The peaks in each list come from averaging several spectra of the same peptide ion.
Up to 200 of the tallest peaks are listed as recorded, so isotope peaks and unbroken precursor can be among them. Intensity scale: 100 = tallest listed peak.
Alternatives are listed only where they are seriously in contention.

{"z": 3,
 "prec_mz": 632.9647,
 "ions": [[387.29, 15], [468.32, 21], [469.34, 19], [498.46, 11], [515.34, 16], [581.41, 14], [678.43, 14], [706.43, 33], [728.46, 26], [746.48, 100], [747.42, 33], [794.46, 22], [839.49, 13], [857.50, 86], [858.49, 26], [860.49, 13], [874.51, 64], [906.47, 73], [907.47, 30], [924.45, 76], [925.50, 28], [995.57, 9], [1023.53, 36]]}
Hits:
#1 YEHLYSMVQEEVQNK (0.90)
Theoretical neutral mass: 1895.8724 Da
Annotated peaks:
- y6, 746.48
- b7, 924.45
- b7-H2O, 906.47
- y7, 874.51
- b8, 1023.53
- y6 isotope, 747.42
- b5, 706.43
- b7-H2O isotope, 907.47
- b7 isotope, 925.50
- y6-H2O, 728.46
- a4, 515.34
- a8, 995.57

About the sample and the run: This one is from Zea mays. Fragmentation used: HCD. Fragment tolerance: 0.5 m/z.